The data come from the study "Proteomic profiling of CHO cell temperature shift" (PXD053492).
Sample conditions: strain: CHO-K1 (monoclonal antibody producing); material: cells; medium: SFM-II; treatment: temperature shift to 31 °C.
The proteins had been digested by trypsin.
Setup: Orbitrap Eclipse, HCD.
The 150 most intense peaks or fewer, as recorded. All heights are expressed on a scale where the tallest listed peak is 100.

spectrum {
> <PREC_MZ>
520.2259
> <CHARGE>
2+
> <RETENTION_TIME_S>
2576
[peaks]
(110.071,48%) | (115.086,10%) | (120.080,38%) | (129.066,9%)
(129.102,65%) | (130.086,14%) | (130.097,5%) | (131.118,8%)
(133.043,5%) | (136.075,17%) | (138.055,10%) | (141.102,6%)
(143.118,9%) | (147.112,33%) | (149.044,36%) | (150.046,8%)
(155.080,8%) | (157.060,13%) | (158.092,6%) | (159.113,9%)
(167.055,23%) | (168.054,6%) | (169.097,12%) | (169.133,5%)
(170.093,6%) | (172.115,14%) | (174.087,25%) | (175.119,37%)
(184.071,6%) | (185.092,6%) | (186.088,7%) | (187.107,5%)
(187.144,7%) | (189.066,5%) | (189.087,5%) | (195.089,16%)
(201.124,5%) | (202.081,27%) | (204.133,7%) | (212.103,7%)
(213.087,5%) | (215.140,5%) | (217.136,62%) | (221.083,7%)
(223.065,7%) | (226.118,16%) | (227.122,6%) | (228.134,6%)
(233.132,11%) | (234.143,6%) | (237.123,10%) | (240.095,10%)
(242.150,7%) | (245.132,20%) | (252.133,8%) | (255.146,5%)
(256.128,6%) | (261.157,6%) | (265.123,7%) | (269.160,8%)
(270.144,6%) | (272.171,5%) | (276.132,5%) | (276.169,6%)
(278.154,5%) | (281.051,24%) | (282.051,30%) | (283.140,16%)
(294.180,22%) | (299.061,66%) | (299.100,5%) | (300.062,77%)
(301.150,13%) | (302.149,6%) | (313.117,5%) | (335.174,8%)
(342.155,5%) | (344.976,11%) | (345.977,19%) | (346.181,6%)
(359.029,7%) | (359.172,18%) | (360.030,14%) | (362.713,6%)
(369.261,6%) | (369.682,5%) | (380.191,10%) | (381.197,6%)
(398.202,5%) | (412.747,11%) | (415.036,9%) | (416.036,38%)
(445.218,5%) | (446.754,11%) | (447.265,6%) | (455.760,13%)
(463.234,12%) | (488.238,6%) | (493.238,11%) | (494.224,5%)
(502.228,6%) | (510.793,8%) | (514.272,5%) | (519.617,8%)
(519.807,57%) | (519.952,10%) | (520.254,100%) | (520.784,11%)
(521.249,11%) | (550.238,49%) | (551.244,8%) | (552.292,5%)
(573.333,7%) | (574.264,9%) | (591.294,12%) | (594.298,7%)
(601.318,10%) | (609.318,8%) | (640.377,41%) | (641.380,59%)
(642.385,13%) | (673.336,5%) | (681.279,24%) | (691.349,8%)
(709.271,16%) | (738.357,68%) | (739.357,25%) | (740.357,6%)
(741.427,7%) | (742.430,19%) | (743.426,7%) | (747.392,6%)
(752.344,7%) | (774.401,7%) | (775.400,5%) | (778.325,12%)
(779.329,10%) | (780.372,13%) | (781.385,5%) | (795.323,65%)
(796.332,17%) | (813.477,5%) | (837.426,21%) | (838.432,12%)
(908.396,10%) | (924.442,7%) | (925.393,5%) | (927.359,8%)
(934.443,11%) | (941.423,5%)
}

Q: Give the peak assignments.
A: y1 +R (175.119), y5 (550.238), y6 +M (681.279), y7 +N (795.323), y8 +L (908.396), b2 +ML (245.132), b3 +N (359.172), y1-NH3 (158.092), a2 (217.136), imm(C(cam)) (133.043), y5 isotope (551.244), y7 isotope (796.332)

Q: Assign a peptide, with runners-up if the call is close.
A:
1. MLNMGSAC[Carbamidomethyl]R, probability 0.99
Looks chimeric with: NSVFQQGMK (2+, m/z 519.75): y1 (147.112), b2 (202.081), y2 (278.154), b3 (301.150), y3 (335.174), y4 (463.234), y5 (591.294), y6 (738.357), y7 (837.426)